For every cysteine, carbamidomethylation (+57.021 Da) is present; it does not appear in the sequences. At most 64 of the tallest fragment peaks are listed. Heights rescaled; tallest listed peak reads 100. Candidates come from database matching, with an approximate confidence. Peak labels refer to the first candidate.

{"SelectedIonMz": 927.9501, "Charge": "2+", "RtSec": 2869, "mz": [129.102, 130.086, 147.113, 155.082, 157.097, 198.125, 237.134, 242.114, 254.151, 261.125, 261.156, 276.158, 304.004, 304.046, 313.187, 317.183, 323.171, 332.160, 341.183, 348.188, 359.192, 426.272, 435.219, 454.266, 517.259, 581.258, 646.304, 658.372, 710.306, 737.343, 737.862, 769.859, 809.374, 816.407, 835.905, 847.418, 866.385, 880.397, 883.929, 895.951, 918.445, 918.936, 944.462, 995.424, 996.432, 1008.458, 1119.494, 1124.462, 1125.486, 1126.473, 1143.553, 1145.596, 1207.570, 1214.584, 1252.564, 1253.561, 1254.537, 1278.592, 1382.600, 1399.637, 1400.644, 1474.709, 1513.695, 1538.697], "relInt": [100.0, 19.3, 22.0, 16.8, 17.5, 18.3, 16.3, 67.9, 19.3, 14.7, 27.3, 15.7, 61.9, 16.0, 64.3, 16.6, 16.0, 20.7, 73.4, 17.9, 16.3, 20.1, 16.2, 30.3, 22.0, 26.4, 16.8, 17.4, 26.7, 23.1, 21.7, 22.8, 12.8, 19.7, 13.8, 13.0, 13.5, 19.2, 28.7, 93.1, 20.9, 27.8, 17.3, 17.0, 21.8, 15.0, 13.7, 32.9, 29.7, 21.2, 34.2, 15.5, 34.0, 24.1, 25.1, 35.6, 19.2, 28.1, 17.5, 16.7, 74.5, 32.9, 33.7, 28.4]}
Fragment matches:
129.102 y1-H2O+
895.951 p-CH4SO++
1207.570 y11+
1474.709 y14-CH4SO+
1538.697 y14+
1278.592 y12+
918.936 p-H2O++
710.306 y6+
581.258 y5+
769.859 y14++
147.113 y1+
517.259 y5-CH4SO+
737.862 y14-CH4SO++
332.160 int PYA
816.407 y8-CH4SO+
130.086 y1-NH3+
880.397 y8+
198.125 b2-H2O+
944.462 y9-CH4SO+
646.304 y6-CH4SO+
317.183 b3+
359.192 y3-CH4SO+
276.158 y2+
1145.596 b11+
1008.458 y9+
1119.494 y10-NH3+
847.418 b8+
809.374 y7+
Shortlist: {"KSTPYAAQQAVESAM[+15.9949]EK": 0.99}
PTMs: oxidation on M15
Chemical formula: C78H127N21O29S
Calculated monoisotopic mass: 1853.8829 Da
Cleavages seen: 10 of 16
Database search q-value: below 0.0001
Protein: Small ribosomal subunit protein uS11 (rpsK, A0AAI8QFQ7)
Protein positions: 57-73
Order not shown by the fragments: K1-T3, P4-Y5, A7-Q8, S13-M15

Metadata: The sample was obtained from Helicobacter cinaedi CCUG 18818 = ATCC BAA-847. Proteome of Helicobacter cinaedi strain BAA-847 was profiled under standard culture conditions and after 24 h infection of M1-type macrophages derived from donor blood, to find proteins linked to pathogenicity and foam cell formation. Proteins were proteolysed with trypsin. Spectrometer: Q Exactive HF.